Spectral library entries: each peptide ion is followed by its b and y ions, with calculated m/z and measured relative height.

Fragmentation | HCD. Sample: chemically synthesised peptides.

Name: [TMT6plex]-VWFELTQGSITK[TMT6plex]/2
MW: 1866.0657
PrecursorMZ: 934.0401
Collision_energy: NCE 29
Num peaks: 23
329.239 100 b1+
376.276 40 y1+
477.323 51 y2+
515.318 54 b2+
590.407 16 y3+
662.386 37 b3+
677.440 18 y4+
734.461 64 y5+
769.924 9 y11++
791.429 60 b4+
862.520 36 y6+
904.513 57 b5+
963.567 62 y7+
1005.561 35 b6+
1076.651 43 y8+
1133.619 28 b7+
1190.641 13 b8+
1205.694 34 y9+
1277.673 17 b9+
1352.762 43 y10+
1390.757 14 b10+
1491.804 17 b11+
1538.842 71 y11+

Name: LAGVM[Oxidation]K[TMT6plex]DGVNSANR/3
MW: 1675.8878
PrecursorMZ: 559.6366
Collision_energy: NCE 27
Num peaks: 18
175.119 31 y1+
185.128 23 b2+
242.150 15 b3+
341.218 8 b4+
447.231 15 y4+
480.773 15 b7++
509.284 8 b8++
558.818 8 b9++
561.274 69 y5+
595.328 38 y9++
660.342 23 y6+
668.846 100 y10++
717.364 31 y7+
718.380 15 y11++
746.891 100 y12++
751.895 8 b13++
782.409 23 y13++
832.391 23 y8+

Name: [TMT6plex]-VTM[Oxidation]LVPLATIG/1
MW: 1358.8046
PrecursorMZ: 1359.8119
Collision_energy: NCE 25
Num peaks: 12
329.239 3 b1+
430.286 2 b2+
571.345 8 y6+
577.322 3 b3+
670.413 1 y7+
690.406 15 b4+
789.474 100 b5+
886.527 1 b6+
999.611 11 b7+
1070.648 15 b8+
1171.696 9 b9+
1284.780 10 b10+

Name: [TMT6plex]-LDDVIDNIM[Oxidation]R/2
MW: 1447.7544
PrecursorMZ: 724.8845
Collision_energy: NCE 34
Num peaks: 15
175.119 53 y1+
343.254 30 b1+
458.281 53 b2+
549.281 40 y4+
573.308 100 b3+
672.377 47 b4+
777.392 3 y6+
785.461 23 b5+
876.461 13 y7+
900.488 83 b6+
991.488 7 y8+
1014.531 30 b7+
1106.515 3 y9+
1127.615 10 b8+
1274.650 3 b9+

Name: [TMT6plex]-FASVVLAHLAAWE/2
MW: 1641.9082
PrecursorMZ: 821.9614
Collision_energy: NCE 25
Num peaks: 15
334.140 3 y2+
377.239 1 b1+
527.816 21 b8++
584.358 31 b9++
589.298 3 y5+
619.877 55 b10++
634.376 2 b4+
655.395 100 b11++
733.445 2 b5+
748.435 26 b12++
797.394 2 y7+
846.529 4 b6+
917.566 8 b7+
1054.625 2 b8+
1167.709 1 b9+

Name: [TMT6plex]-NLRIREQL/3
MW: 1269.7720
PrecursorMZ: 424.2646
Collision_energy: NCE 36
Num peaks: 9
132.102 18 y1+
307.203 51 b3++
344.213 100 b1+
363.745 11 b4++
407.748 8 y6++
457.297 34 b2+
506.317 43 b6++
545.304 29 y4+
658.388 20 y5+